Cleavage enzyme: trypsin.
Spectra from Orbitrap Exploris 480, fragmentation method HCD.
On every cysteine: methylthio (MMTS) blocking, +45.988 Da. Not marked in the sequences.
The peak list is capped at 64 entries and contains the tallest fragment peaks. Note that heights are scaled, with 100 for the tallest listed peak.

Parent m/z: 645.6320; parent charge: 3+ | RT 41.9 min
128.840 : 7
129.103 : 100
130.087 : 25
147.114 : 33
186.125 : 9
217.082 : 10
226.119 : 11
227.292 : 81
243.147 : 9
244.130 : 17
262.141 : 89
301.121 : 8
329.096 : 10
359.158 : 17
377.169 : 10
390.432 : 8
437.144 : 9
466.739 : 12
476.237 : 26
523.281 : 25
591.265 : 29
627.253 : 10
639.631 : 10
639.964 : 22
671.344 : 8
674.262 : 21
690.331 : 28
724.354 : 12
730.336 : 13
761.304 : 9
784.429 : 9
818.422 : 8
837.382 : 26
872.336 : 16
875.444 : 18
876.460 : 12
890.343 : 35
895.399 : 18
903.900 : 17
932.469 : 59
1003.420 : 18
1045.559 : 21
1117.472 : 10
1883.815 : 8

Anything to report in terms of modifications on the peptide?
Modifications to report: none.

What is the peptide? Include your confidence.
KDDEGESELGGKVDVDDK (99%)

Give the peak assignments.
129.103 = y1-H2O, 262.141 = y2, 932.469 = y9, 890.343 = b8, 147.114 = y1, 591.265 = y5, 690.331 = y6, 476.237 = y4, 837.382 = b16²⁺, 130.087 = y1-NH3, 523.281 = y10²⁺, 639.964 = precursor-NH3³⁺, 674.262 = b6, 1045.559 = y10, 895.399 = y17-NH3²⁺, 1003.420 = b9, 875.444 = y8, 244.130 = b2, 359.158 = b3, 903.900 = y17²⁺, 872.336 = b8-H2O, 730.336 = b14²⁺, 724.354 = y14²⁺, 466.739 = y9²⁺, 226.119 = b2-H2O, 639.631 = precursor-H2O³⁺, 1117.472 = b11, 217.082 = internal ES, 377.169 = y3, 243.147 = internal GGK, 761.304 = b7, 186.125 = internal GK, 818.422 = y7

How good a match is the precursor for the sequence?
-0.6 ppm, based on a calculated m/z of 645.6324.

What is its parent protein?
Translocase of chloroplast 159, chloroplastic (TOC159, O81283), residues 192 to 209 (not unique: other genes encoding it, 4).

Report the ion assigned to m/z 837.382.
m/z: 837.382 | Ion: b16²⁺ | Description: the first 16 residues (KDDEGESELGGKVDVD), charge 2+